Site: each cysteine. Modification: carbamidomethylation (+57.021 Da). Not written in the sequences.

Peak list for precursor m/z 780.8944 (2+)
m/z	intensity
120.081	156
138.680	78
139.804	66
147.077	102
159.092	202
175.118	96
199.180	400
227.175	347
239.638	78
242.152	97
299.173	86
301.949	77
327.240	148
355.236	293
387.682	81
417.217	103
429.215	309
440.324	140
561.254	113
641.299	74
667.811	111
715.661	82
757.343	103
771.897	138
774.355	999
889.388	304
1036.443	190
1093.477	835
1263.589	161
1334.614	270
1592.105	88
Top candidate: ILAGLGFDPEMQNR 0.99
Calculated monoisotopic mass: 1559.7766 Da; Precursor error: -1.5 ppm; Share of listed intensity explained: 76%; Bonds covered: 9 of 13; Protein: ATP-binding cassette sub-family F member 1 (ABCF1, Q8NE71); Position in protein: 434-447; Measured neutral mass: 1559.774 Da
Peak labels: y(1) 175.118, y(3) 417.217, y(6) 774.355, y(7) 889.388, y(8) 1036.443, y(9) 1093.477, y(11) 1263.589, y(12) 1334.614, y(12)++ 667.811, b(2) 227.175, b(4) 355.236, y(6)-NH3 757.343, a(2) 199.180, a(4) 327.240, prec-H2O++ 771.897, int(LAG) 242.152, int(AGLG) 299.173, Imm-F 120.081

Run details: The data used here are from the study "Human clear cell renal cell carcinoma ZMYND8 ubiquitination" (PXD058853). Sampled organism(s): Homo sapiens. Experimental condition: strain: HEK293T; material: cell lysate immunoprecipitate; genotype: overexpression of tagged ZMYND8, ubiquitin and SPOP. Digestion protease: trypsin. Mass spectrometer: LTQ Orbitrap Elite. Fragment peaks have been charge-reduced to 1+ wherever their charge could be determined.